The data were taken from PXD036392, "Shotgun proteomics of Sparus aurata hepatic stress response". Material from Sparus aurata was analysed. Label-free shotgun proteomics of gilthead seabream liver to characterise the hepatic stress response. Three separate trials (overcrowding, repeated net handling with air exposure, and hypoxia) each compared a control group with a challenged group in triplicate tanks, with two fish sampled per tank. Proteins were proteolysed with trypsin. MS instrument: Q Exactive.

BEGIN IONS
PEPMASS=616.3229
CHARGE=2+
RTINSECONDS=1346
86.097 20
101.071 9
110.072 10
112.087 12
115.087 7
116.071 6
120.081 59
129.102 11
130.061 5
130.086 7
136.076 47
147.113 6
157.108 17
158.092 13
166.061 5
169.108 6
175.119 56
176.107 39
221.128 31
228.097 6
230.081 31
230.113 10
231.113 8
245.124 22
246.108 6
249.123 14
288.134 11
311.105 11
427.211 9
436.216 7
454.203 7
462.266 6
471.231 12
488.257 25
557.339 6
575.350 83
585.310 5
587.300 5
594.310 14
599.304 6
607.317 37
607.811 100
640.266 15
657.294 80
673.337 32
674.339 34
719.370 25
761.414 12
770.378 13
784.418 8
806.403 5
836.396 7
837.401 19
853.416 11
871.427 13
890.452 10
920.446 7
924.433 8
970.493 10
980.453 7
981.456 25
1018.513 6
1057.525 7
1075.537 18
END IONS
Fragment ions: 175.12 [y1 +R], 462.27 [y4 +TVS], 575.35 [y5 +L], 761.41 [y7 +AD], 890.45 [y8 +E], 1018.51 [y10 +GA], 1075.54 [y11 +G], 471.23 [b5], 657.29 [b7 +AD], 770.38 [b8 +L], 871.43 [b9 +T], 436.22 [b9(2+)], 970.49 [b10 +V], 1057.53 [b11 +S], 157.11 [y1-H2O], 158.09 [y1-NH3], 245.12 [y2-NH3], 557.34 [y5-H2O], 454.20 [b5-NH3], 640.27 [b7-NH3], 853.42 [b9-H2O], 427.21 [b9-H2O(2+)], 607.32 [p-H2O(2+)], 607.81 [p-NH3(2+)], 86.10 [Imm-L/I], 112.09 [Imm-R-NH3]
ID: RGGAEADLTVSR
Reliability: 0.99
Modified residues: none | Theoretical neutral mass: 1230.6317 Da | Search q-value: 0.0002 | Order not shown by the fragments: G3-A4, A6-D7
Probably mixed in: FTGSYGQGGAQR, 2+, precursor 614.79. Ions: 249.12 [b2], 488.26 [y5], 673.34 [y7], 836.40 [y8], 980.45 [y10]